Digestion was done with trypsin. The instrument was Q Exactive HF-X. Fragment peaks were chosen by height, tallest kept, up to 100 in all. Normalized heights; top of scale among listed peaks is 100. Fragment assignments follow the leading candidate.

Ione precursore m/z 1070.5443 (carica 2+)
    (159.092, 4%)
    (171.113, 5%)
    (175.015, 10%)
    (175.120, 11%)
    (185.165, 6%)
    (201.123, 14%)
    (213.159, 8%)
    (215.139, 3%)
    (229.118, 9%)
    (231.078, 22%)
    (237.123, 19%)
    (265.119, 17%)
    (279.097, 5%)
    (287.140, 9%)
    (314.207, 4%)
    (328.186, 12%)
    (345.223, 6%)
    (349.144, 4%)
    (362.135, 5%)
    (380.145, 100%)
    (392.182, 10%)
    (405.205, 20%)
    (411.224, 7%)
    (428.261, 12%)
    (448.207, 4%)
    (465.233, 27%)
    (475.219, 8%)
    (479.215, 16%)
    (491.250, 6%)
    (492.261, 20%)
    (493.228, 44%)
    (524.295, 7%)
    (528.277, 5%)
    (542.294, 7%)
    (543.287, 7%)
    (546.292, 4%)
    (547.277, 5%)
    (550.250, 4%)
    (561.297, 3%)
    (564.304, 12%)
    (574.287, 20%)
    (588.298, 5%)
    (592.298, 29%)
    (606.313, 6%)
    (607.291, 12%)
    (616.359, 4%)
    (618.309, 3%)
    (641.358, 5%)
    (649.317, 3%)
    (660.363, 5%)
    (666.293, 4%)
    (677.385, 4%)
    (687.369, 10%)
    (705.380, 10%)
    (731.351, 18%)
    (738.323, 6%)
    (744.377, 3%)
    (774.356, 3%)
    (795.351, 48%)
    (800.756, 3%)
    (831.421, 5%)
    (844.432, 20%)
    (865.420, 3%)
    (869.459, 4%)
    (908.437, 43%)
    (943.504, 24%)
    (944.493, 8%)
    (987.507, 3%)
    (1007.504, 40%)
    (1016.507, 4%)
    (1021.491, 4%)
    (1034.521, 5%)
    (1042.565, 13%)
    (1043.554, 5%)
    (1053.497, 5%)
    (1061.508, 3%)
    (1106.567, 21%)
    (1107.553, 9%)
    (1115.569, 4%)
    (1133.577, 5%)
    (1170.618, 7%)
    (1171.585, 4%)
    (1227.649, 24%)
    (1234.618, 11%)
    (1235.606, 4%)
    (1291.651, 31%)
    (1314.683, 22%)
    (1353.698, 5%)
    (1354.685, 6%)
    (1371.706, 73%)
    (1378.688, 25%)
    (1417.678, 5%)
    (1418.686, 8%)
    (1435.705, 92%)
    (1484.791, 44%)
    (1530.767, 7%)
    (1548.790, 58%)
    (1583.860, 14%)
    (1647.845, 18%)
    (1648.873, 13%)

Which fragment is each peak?
175.120 (y1+ +R), 345.223 (y3+ +GL), 492.261 (y4+ +M[Oxidation]), 607.291 (y5+ +D), 738.323 (y6+ +M), 795.351 (y7+ +G), 908.437 (y8+ +L), 1007.504 (y9+ +V), 1106.567 (y10+ +V), 1234.618 (y11+ +Q), 1291.651 (y12+ +G), 1378.688 (y13+ +S), 1435.705 (y14+ +G), 1548.790 (y15+ +L), 1647.845 (y16+ +V), 265.119 (b2+ +TY), 380.145 (b3+ +N[Deamidated]), 493.228 (b4+ +I), 592.298 (b5+ +V), 705.380 (b6+ +L), 1034.521 (b10+), 1133.577 (b11+ +V), 428.261 (y4-CH4SO+), 543.287 (y5-CH4SO+), 731.351 (y7-CH4SO+), 844.432 (y8-CH4SO+), 943.504 (y9-CH4SO+), 1227.649 (y12-CH4SO+), 1314.683 (y13-CH4SO+), 1371.706 (y14-CH4SO+), 1417.678 (y14-H2O+), 1418.686 (y14-NH3+), 1484.791 (y15-CH4SO+), 1530.767 (y15-H2O+), 1583.860 (y16-CH4SO+), 362.135 (b3-H2O+), 475.219 (b4-H2O+), 574.287 (b5-H2O+), 687.369 (b6-H2O+), 831.421 (b8-H2O+), 1016.507 (b10-H2O+), 1115.569 (b11-H2O+), 237.123 (a2+), 465.233 (a4+), 564.304 (a5+), 677.385 (a6+), 171.113 (int(LG)), 185.165 (int(IV-CO)), 201.123 (int(N[Deamidated]I-CO)), 213.159 (int(IV)), 229.118 (int(N[Deamidated]I)), 279.097 (int(YN[Deamidated])), 328.186 (int(N[Deamidated]IV)), 392.182 (int(YN[Deamidated]I)), 491.250 (int(YN[Deamidated]IV))

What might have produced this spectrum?
TYN[Deamidated]IVLGSGQVVLGMDM[Oxidation]GLR, 99%

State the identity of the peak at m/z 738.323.
Peak m/z 738.323 -> y6+: the last 6 residues (MDMGLR), charge 1+.